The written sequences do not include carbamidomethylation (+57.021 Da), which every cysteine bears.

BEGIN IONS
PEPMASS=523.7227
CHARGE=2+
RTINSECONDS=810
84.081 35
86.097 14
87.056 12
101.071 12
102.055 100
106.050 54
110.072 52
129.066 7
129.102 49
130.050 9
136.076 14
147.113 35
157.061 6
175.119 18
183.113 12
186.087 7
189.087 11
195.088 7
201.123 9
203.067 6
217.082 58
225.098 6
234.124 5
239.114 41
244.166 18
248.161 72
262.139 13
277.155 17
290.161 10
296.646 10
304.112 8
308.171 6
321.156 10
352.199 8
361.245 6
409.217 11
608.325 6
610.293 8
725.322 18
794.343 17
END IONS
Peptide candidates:
1) HTLGNSDSES [99%]
Modifications: none
Precursor mass error: -0.4 ppm
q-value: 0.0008
Species: Canis lupus
Precursor neutral mass: 1045.431 Da
Matched peaks: 86.097 -> Imm-L/I | 87.056 -> Imm-N | 102.055 -> Imm-E | 106.050 -> y1 | 110.072 -> Imm-H | 217.082 -> y2-18 | 239.114 -> b2 | 262.139 -> b5^2 | 296.646 -> b6-18^2 | 304.112 -> y3-18 | 352.199 -> b3 | 409.217 -> b4 | 610.293 -> b6 | 725.322 -> b7 | 794.343 -> b8-18

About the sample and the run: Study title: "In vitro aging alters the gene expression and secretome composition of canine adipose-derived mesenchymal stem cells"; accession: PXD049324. The sample was prepared from Canis lupus familiaris. Conditions of this sample: strain: adipose-derived mesenchymal stem cells; material: secretome (conditioned culture medium); health: healthy donor; medium: serum-free DMEM low glucose, 48 h; extract: TCA/deoxycholate protein precipitation, trypsin digest. Proteins were proteolysed with trypsin. Which instrument? Q Exactive Plus.